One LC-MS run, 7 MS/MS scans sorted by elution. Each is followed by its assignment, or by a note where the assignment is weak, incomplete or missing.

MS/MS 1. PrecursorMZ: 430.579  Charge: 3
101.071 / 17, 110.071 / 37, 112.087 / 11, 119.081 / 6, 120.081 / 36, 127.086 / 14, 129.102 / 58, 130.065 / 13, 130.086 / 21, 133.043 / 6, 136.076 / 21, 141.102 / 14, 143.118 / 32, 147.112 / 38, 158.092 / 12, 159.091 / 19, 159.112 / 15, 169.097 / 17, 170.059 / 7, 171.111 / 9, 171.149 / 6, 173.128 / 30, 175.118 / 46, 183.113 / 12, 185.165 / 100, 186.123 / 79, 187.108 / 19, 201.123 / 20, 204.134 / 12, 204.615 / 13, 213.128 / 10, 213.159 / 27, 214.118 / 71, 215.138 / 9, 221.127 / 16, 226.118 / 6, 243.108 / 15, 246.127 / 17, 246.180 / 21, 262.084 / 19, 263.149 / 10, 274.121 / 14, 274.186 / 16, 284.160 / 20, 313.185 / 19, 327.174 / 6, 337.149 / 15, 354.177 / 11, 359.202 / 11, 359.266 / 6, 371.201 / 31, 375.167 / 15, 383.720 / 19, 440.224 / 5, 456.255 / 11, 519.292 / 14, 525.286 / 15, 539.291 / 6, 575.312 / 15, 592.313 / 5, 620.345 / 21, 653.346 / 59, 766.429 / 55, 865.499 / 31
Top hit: KNQVSLTC[+57.0215]LVK (probable, 90%)
Peak labels:
ion	m/z
y1	147.112
y2	246.180
y3	359.266
y4	519.292
y5	620.345
b3	371.201
y1-18	129.102
y1-17	130.086
b2-17	226.118
b3-17	354.177
b5-18	539.291
immonium Q	101.071
immonium C(cam)	133.043

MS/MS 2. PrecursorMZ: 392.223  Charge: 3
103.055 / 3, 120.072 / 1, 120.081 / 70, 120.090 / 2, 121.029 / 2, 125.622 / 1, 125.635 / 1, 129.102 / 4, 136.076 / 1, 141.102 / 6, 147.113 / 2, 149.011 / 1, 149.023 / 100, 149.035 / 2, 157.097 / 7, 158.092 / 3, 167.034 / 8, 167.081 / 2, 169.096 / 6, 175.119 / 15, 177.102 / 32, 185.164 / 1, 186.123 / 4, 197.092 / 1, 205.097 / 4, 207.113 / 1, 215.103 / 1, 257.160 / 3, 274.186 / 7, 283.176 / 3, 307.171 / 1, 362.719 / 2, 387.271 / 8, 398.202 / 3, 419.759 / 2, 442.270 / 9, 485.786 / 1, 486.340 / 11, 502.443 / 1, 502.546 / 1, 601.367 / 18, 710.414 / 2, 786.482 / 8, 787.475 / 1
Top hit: GFSPK[+57.0215]DVLVR (favoured, 75%)
Peak labels:
ion	m/z
y1	175.119
y2	274.186
y3	387.271
y4	486.340
y5	601.367
y6	786.482
y7^2+	442.270
y8^2+	485.786
b2	205.097
y1-17	158.092
y2-17	257.160
a2	177.102
internal-DV	215.103
internal-PK[+57.0215]	283.176
internal-PK[+57.0215]D	398.202
immonium F	120.081

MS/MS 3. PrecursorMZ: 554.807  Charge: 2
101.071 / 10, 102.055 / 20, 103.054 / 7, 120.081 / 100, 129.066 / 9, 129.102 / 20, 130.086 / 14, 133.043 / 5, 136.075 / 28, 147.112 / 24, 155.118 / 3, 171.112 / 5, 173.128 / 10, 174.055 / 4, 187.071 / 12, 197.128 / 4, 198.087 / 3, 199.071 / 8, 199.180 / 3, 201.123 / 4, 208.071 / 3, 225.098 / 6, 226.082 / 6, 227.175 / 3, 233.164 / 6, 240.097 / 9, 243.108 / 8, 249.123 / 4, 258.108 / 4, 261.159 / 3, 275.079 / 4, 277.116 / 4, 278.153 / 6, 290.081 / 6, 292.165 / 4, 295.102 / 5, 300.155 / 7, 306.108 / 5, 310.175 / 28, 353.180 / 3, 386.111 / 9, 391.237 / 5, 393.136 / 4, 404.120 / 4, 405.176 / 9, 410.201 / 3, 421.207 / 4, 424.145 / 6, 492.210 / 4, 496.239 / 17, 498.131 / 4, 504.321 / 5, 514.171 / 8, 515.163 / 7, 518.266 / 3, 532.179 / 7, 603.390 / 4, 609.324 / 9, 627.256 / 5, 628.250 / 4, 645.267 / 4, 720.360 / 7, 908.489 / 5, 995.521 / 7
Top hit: LSSW[+31.9898]VLLMK (probable, 90%)
Protein's organism: Homo sapiens
Peak labels:
ion	m/z
y1	147.112
y2	278.153
y3	391.237
y4	504.321
y5	603.390
y7	908.489
y8	995.521
b2	201.123
y1-18	129.102
y1-17	130.086
a2	173.128

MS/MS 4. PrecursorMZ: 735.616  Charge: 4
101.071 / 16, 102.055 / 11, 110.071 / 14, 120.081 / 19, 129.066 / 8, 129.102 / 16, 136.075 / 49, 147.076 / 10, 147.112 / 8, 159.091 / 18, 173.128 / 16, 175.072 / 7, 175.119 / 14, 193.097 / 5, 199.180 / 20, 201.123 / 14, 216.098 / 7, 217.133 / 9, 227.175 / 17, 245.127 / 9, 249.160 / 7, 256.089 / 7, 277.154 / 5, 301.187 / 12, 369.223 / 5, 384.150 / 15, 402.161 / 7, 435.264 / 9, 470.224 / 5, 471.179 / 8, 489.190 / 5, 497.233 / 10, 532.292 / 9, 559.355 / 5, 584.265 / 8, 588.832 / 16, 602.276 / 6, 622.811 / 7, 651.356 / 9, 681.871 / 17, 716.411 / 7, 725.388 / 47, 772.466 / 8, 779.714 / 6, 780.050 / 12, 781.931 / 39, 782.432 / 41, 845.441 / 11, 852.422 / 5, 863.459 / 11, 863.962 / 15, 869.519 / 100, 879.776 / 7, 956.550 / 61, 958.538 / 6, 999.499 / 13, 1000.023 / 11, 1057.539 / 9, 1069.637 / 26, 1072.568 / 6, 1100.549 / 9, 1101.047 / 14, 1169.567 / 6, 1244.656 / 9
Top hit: SSQSLVHSDGN[+0.9840]TYLSWLQQRPGQPPR (probable, 85%)
Peak labels:
ion	m/z
y1	175.119
y3	369.223
y6	651.356
y9^2+	532.292
y10^2+	588.832
y11^2+	681.871
y12^2+	725.388
y13^2+	781.931
y14^2+	863.459
y19^2+	1101.047
y20^2+	1169.567
y20^3+	780.050
y23^3+	879.776
b2	175.072
a2	147.076
immonium Q	101.071
immonium H	110.071
immonium Y	136.075
immonium W	159.091
y13^2+ isotope	782.432
y14^2+ isotope	863.962

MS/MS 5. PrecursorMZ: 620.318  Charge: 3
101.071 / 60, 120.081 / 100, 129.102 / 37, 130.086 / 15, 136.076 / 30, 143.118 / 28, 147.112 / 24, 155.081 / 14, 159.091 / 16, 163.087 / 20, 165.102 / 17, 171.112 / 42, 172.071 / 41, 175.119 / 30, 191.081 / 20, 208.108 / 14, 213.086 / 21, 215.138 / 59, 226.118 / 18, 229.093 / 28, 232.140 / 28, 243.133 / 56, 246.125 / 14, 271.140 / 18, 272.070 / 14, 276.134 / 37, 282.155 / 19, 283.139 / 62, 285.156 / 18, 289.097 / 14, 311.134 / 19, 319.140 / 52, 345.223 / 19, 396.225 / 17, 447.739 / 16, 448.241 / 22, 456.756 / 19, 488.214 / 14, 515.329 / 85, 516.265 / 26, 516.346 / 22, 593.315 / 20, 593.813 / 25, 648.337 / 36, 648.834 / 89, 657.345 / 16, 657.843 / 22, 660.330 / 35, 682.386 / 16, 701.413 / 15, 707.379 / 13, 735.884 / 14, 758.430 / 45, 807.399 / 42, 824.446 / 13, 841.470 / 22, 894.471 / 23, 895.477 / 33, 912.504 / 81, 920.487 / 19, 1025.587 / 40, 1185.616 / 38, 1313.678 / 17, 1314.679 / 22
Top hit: LGNGVQC[+57.0215]LAM[+57.0215]GWGLLGR (outside chance, 25%) or [+57.0215]-LGNGVQC[+57.0215]LAMGWGLLGR (outside chance, 10%)
The site of the modification is ambiguous.
Peak labels (first sequence):
ion	m/z
y1	175.119
y2	232.140
y3	345.223
y5	515.329
y6	701.413
y7	758.430
b2	171.112
b3	285.156
a2	143.118
immonium Q	101.071
immonium W	159.091

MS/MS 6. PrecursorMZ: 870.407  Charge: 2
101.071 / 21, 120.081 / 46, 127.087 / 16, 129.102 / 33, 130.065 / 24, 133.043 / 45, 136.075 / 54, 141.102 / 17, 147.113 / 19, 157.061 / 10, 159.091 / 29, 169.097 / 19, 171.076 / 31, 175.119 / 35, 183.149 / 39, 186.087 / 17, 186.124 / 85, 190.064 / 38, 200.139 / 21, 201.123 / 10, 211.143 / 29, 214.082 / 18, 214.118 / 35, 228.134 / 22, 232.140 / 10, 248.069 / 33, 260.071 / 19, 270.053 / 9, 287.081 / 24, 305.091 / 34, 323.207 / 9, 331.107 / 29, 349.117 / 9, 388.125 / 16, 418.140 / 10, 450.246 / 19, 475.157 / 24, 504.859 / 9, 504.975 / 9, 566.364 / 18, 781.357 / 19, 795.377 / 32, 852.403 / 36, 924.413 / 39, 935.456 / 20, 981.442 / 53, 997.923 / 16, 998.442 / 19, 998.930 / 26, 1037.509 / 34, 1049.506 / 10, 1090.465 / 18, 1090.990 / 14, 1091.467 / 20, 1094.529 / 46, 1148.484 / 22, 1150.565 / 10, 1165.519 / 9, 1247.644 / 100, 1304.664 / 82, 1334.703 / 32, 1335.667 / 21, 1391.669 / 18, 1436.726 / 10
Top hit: C[+57.0215]STSPLLEAC[+57.0215]E[+57.0215]FLR (favoured, 70%)
Peak labels:
ion	m/z
y1	175.119
y5	781.357
y6	852.403
y7	981.442
y8	1094.529
y10	1304.664
b2	248.069
b3	349.117
b3-18	331.107
b4-18	418.140
a1	133.043
immonium F	120.081

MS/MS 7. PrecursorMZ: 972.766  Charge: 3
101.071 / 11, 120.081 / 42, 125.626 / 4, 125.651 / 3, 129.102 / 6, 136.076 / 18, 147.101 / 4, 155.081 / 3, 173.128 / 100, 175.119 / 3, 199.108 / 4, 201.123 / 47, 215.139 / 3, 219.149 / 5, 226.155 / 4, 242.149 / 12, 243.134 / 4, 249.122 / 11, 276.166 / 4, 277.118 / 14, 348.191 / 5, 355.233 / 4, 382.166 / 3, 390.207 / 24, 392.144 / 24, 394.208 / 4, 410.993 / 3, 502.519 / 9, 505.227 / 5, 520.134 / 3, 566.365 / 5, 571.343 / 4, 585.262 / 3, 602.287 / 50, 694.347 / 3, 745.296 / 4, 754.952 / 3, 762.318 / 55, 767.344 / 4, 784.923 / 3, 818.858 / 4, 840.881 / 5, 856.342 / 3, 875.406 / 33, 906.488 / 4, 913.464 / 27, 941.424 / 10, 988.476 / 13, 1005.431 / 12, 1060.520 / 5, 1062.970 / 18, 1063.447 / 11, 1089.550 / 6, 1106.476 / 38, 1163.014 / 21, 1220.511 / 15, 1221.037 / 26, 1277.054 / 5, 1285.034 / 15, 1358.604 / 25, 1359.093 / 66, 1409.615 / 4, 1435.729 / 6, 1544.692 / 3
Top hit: TVFEDLSDEAERDEYELLC[+57.0215]PDNTR (secure, 99%)
Protein's organism: Homo sapiens
Peak labels:
ion	m/z
y1	175.119
y2	276.166
y3	390.207
y4	505.227
y5	602.287
y6	762.318
y7	875.406
y8	988.476
y11	1409.615
y13^2+	840.881
y16^2+	1005.431
y17^2+	1062.970
y18^2+	1106.476
y19^2+	1163.014
y20^2+	1220.511
y21^2+	1285.034
y22^2+	1358.604
b2	201.123
b3	348.191
b14^2+	818.858
y5-17	585.262
y6-17	745.296
a2	173.128
internal-EL-28	215.139
internal-EL	243.134
internal-FE-28	249.122
internal-FE	277.118
internal-FED	392.144
immonium F	120.081
immonium Y	136.076

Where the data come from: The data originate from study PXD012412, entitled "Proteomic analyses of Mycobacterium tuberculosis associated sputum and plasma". Organisms in this study: Mycobacterium tuberculosis and Homo sapiens. Experimental condition: extract: FASP tryptic digest. Digested with trypsin. Fragmentation: HCD; instrument: Q Exactive.